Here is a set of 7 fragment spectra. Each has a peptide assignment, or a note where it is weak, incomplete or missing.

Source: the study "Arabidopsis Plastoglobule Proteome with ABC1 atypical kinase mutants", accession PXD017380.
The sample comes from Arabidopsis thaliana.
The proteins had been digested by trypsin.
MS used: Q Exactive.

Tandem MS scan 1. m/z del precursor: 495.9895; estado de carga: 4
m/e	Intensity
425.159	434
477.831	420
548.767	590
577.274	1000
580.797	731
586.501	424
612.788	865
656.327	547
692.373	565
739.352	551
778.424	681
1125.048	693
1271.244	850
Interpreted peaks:
692.373  y5
548.767  y8^2+ +TC[+57.0215]E[+14.0157]
577.274  y9^2+ +G
612.788  y10^2+ +A
656.327  b6
580.797  y10-CH4SO^2+
739.352  b7-H2O
Sequence: GHYLNATAGTC[+57.0215]E[+14.0157]EM[+15.9949]IKR
Chance of being right: 15%
Lower-ranked matches: GHYLNATAGTC[+57.0215]E[+14.0157]EM[+15.9949]LKR (15%); GHYLNATAGTC[+57.0215]EE[+14.0157]M[+15.9949]IKR (5%); another sequence or form (65%)

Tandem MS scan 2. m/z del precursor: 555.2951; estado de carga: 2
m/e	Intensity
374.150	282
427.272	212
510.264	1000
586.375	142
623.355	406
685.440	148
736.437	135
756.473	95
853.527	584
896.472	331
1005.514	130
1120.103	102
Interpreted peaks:
510.264  y5
623.355  y6 +I
736.437  y7 +I
896.472  y8 +C[+57.0215]
374.150  b3 +NVC[+57.0215]
Sequence: NVC[+57.0215]IIPVSAH
Chance of being right: 90%
Order taken from the database: N1-V2, P6-H10

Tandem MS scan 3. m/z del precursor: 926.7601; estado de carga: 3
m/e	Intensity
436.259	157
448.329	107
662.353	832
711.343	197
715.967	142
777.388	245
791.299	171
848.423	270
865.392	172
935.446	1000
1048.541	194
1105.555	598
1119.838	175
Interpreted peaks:
436.259  y4
662.353  y6 +PE
777.388  y7 +D
848.423  y8 +A
935.446  y9 +S
1048.541  y10 +L
1105.555  y11 +G
711.343  b6
865.392  b8 +PG
Sequence: YLTGEFPGDYGWDTAGLSADPEAFAK
Chance of being right: 90%
Species: Arabidopsis thaliana; Order taken from the database: Y1-F6, P7-G8, D9-A15, P21-E22, A23-K26

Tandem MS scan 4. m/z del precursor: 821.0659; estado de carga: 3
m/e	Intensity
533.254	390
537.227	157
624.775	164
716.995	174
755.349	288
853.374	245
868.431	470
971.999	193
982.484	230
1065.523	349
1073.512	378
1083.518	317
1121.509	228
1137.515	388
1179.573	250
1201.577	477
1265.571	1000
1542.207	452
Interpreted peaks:
853.374  y6
1137.515  y9 +GNL
1265.571  y10 +Q
755.349  b7
868.431  b8 +I
982.484  b9 +N
1083.518  b10 +T
1073.512  y9-CH4SO
1201.577  y10-CH4SO
624.775  y10-NH3^2+
1065.523  b10-H2O
533.254  b10-H2O^2+
1179.573  b11-NH3
Sequence: FLGHNGEINTIQGNLNW[+15.9949]M[+15.9949]QSR
Chance of being right: 35%
Lower-ranked matches: another sequence or form (65%)

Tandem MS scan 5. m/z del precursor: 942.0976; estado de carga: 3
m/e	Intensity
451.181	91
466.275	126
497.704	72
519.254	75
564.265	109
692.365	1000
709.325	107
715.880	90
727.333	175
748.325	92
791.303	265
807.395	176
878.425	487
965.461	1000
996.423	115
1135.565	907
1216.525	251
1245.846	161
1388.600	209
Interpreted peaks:
466.275  y4
692.365  y6 +PE
807.395  y7 +D
878.425  y8 +A
965.461  y9 +S
1135.565  y11 +GL
564.265  b5
727.333  b6 +Y
996.423  b9 +PGD
1216.525  b11 +YG
709.325  b6-H2O
451.181  internal-TGEY
Sequence: YLTGEYPGDYGWDTAGLSADPETFAK
Chance of being right: 90%
Order taken from the database: Y1-E5, P7-D9, Y10-G11, W12-A15, G16-L17, P21-E22, T23-K26

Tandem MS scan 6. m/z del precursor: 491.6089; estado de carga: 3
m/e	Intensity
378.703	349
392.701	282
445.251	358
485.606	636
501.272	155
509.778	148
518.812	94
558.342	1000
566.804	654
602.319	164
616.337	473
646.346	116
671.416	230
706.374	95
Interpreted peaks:
445.251  y4
558.342  y5 +L
671.416  y6 +I
509.778  y9^2+ +HGH[+15.9949]
566.804  y10^2+ +N
616.337  y11^2+ +V
501.272  y9-NH3^2+
392.701  b7-H2O^2+
485.606  precursor-H2O^3+
Sequence: QLVNHGH[+15.9949]ILVNGR
Chance of being right: 40%
Lower-ranked matches: QLVNH[+15.9949]GHILVNGR (35%); another sequence or form (25%)

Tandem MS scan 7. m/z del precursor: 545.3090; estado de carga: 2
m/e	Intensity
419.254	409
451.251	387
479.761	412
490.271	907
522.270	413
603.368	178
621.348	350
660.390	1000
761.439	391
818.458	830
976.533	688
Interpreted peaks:
603.368  y5
660.390  y6 +G
761.439  y7 +T
818.458  y8 +G
976.533  y10 +GT
451.251  y9-H2O^2+
479.761  y10-H2O^2+
Sequence: LGTGTGIAPFR
Chance of being right: 99%
Order taken from the database: G2-T3, I7-R11